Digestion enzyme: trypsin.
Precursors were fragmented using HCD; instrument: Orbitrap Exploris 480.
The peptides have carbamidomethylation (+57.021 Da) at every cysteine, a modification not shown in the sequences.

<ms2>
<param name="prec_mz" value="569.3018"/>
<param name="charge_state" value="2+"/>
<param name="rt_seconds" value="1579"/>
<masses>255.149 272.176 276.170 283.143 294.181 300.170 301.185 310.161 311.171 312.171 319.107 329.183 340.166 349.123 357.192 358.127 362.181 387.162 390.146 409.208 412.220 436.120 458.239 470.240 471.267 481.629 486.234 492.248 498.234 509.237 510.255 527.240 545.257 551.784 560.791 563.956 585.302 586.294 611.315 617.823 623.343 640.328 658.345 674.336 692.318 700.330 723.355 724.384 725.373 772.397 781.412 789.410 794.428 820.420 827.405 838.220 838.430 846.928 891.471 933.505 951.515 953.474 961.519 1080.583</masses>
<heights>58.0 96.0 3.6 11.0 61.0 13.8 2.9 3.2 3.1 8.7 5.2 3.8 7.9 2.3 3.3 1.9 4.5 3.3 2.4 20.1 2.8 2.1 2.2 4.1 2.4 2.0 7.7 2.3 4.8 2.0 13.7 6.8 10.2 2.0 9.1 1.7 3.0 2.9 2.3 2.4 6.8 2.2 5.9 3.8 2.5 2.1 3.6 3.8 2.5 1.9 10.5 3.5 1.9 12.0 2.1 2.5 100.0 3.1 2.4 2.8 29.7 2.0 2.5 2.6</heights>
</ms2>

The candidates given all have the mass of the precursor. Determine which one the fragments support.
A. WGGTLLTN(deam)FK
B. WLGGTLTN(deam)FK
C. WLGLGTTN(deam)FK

Answer B: WLGGTLTN(deam)FK. Matching the b and y ions to the spectrum gives 6 for A, 11 for B and 9 for C.

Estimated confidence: 99%
Assigned peaks: a2 = 272.176, y2-H2O = 276.170, y2 = 294.181, b2 = 300.170, y5^2+ = 312.171, internal LGGT = 329.183, b3 = 357.192, y3 = 409.208, y4-H2O = 492.248, y4 = 510.255, p-NH3^2+ = 560.791, y5 = 623.343, y6 = 724.384, y7 = 781.412, y8-H2O = 820.420, y8 = 838.430, y9-H2O = 933.505, y9 = 951.515